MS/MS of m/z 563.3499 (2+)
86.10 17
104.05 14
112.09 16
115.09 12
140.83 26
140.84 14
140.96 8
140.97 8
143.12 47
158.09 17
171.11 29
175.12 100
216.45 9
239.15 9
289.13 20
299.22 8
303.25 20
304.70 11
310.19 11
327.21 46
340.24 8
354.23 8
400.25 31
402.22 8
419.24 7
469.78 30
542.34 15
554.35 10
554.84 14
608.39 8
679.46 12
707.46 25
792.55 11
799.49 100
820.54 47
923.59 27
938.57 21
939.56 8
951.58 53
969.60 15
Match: AVRPK[Propionyl]VLMR
Probability: 90%
Elemental formula: C50H92N16O11S | Theoretical neutral mass: 1124.6852 Da | Explained intensity: 81% | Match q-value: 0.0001 | From protein: Large ribosomal subunit protein eL34 (RPL34, P49207) | Residues: 58-66 | Taxon: Homo sapiens | Observed mass: 1124.685 Da | Order not fixed by the main ion series: A1-V2, P4-K5
Matched peaks: 86.10: Imm-L/I, 104.05: Imm-M, 112.09: Imm-R-NH3, 143.12: a2, 158.09: y1-NH3, 171.11: b2, 175.12: y1, 289.13: y2-NH3, 299.22: a3, 304.70: b5^2, 310.19: b3-NH3, 327.21: b3, 354.23: b6^2, 400.25: y6^2, 402.22: y3-NH3, 419.24: y3, 469.78: y7-NH3^2, 554.35: precursor-H2O^2, 554.84: precursor-NH3^2, 608.39: b5, 679.46: a6, 707.46: b6, 792.55: a7, 799.49: y6, 820.54: b7, 923.59: a8, 951.58: b8

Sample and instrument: Sample species: Homo sapiens. The sample: strain: U2OS; material: cells (histone gel bands from total extract). Proteins were proteolysed with trypsin. Mass spectrometer Q Exactive HF, fragmentation HCD.